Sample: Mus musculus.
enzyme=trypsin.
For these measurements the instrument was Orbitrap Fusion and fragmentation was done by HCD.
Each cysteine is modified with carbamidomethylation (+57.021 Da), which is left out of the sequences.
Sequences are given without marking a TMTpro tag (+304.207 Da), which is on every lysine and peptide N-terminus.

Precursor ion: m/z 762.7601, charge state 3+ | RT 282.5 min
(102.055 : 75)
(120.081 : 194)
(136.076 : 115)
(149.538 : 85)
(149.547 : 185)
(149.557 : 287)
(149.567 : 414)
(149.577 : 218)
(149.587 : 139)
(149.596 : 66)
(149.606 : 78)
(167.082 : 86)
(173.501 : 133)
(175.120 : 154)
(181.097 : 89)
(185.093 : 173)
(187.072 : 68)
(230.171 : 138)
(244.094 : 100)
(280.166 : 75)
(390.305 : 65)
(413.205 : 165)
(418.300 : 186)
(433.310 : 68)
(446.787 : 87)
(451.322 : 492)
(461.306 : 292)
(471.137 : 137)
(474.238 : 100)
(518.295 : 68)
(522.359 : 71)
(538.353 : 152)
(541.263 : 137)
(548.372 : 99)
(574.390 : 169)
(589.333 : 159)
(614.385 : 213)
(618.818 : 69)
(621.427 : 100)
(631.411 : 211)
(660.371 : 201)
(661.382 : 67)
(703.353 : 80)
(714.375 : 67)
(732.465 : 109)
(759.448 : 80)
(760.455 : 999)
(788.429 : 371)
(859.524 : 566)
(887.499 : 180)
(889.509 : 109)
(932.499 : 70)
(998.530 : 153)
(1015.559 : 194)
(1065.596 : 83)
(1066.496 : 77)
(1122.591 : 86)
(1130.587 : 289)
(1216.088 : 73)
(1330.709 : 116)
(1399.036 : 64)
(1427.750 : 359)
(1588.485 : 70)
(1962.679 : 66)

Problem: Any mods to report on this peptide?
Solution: No, nothing to report.

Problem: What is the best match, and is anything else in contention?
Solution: GVIGEVPSLDQVQAALTER
Est. probability: 99%

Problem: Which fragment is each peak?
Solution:
| m/z | ion |
|---|---|
| 175.120 | y1 +R |
| 518.295 | y4 +LTE |
| 589.333 | y5 +A |
| 660.371 | y6 +A |
| 788.429 | y7 +Q |
| 887.499 | y8 +V |
| 1015.559 | y9 +Q |
| 1130.587 | y10 +D |
| 1330.709 | y12 +SL |
| 1427.750 | y13 +P |
| 714.375 | y13^2+ |
| 461.306 | b2 +GV |
| 574.390 | b3 +I |
| 631.411 | b4 +G |
| 760.455 | b5 +E |
| 859.524 | b6 +V |
| 998.530 | y9-17 |
| 433.310 | a2 |
| 732.465 | a5 |
| 167.082 | PS-18 internal |
| 185.093 | PS internal |
| 187.072 | GE internal |
| 244.094 | DQ internal |
| 413.205 | EVPS internal |
| 541.263 | PSLDQ internal |
| 102.055 | immonium E |

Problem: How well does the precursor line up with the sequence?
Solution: Taking 762.7590 as the calculated m/z, the error equals +1.4 ppm.